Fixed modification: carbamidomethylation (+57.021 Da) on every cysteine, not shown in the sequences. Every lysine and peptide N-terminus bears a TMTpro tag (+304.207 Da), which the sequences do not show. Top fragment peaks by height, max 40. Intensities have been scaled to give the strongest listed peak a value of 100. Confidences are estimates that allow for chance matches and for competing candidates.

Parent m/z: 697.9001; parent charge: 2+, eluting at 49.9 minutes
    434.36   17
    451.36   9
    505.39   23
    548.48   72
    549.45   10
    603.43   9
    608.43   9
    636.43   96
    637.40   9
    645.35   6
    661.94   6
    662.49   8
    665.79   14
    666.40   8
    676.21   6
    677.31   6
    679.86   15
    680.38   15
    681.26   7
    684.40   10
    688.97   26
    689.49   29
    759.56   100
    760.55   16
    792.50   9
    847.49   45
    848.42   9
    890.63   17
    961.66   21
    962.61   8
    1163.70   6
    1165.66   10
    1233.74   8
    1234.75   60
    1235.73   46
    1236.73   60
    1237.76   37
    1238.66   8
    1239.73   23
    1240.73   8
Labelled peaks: 434.36 b1, 451.36 y1, 505.39 b2, 548.48 y2, 549.45 y2 iso1, 608.43 a3, 636.43 b3, 637.40 b3 iso1, 645.35 y3-17, 662.49 y3, 688.97 precursor-18^2, 759.56 y4, 760.55 y4 iso1, 847.49 b5, 848.42 b5 iso1, 890.63 y5, 961.66 y6, 962.61 y6 iso1
Suggested sequence: EAMPNPK, very strong
PTMs: only the fixed ones; Molecular formula: C49[13C]14H105N11[15N]4O17S; Calculated mass: 1393.7885 Da; Mass error: -2.0 ppm; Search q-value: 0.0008; Neutral mass: 1393.786 Da; Order not shown by the fragments: none

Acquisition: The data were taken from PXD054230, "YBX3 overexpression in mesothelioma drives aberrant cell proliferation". The sample material stems from Homo sapiens. Sample details: material: cultured cells; extract: OOPS interface (RNA-bound proteins); mixed conditions: mesothelioma patient-derived cell lines 7T, 8T, 13T and healthy primary control cells. Proteins were cut into peptides with trypsin. The spectra come from Orbitrap Fusion Lumos, and fragmentation was by CID. MS2 resolution: low (0.5 m/z tolerance).